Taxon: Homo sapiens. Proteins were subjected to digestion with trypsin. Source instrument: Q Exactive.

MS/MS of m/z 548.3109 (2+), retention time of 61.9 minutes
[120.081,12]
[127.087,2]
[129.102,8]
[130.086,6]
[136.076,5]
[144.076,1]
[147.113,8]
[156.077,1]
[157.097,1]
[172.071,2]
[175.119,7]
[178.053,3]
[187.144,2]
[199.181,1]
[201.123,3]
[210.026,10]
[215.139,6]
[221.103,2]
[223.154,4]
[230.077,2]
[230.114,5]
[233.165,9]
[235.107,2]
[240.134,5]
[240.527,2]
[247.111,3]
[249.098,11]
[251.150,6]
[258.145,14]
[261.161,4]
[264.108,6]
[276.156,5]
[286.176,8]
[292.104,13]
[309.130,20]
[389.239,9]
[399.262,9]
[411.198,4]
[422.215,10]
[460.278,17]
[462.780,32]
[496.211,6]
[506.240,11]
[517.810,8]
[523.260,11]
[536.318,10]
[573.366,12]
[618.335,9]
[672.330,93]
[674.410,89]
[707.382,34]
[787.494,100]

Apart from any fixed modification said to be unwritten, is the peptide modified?
Yes. Modification(s): carbamylation on the N-terminus.

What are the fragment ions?
147.113 [y1+ +K], 276.156 [y2+ +E], 389.239 [y3+ +L], 460.278 [y4+ +A], 573.366 [y5+ +L], 674.410 [y6+ +T], 787.494 [y7+ +I], 462.780 [y8++ +H], 172.071 [b1+ +[Carbamyl]-Q], 309.130 [b2+ +H], 422.215 [b3+ +I], 523.260 [b4+ +T], 707.382 [b6+ +LA], 129.102 [y1-H2O+], 130.086 [y1-NH3+], 258.145 [y2-H2O+], 292.104 [b2-NH3+], 506.240 [b4-NH3+], 618.335 [b5-H2O+], 144.076 [a1+], 187.144 [internal IT-CO], 215.139 [internal IT], 223.154 [internal HI-CO], 251.150 [internal HI], 286.176 [internal TLA], 399.262 [internal ITLA]

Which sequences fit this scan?
1. [Carbamyl]-QHITLALEK [90%]